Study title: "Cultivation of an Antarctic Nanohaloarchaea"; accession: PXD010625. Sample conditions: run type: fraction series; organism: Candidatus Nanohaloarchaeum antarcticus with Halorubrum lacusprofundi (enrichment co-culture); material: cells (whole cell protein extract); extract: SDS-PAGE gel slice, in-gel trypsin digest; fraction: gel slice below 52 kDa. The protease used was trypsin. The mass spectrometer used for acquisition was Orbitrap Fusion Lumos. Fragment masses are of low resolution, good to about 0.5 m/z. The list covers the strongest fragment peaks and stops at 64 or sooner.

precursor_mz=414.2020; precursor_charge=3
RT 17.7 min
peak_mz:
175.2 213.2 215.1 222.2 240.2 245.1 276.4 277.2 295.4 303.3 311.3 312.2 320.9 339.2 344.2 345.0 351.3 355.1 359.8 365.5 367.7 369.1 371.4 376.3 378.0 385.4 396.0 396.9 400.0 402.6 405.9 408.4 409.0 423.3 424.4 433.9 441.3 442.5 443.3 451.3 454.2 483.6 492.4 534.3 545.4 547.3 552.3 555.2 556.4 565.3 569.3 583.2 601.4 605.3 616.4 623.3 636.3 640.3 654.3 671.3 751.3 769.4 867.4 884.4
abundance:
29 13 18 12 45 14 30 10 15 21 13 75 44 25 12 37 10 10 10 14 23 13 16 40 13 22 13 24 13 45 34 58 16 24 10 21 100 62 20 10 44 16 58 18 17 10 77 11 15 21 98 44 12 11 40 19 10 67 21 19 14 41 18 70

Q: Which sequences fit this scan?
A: EKVDEAQEHR
Posterior probability: 0.99

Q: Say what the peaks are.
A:
m/z 175.2: y1+
m/z 240.2: b2-H2O+
m/z 312.2: y2+
m/z 320.9: y5++
m/z 339.2: b3-H2O+
m/z 385.4: y6++
m/z 408.4: precursor-H2O+++
m/z 423.3: y3-H2O+
m/z 441.3: y3+
m/z 442.5: y7++
m/z 454.2: b4-H2O+
m/z 492.4: y8++
m/z 556.4: y9++
m/z 569.3: y4+
m/z 601.4: b5+
m/z 640.3: y5+
m/z 654.3: b6-H2O+
m/z 769.4: y6+
m/z 867.4: y7-NH3+
m/z 884.4: y7+

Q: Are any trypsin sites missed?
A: The missed-cleavage count is 1, with no cut after K2.

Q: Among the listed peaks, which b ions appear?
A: b5.

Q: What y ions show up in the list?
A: y1, y2, y3, y4, y5, y6, y7, y8 and y9.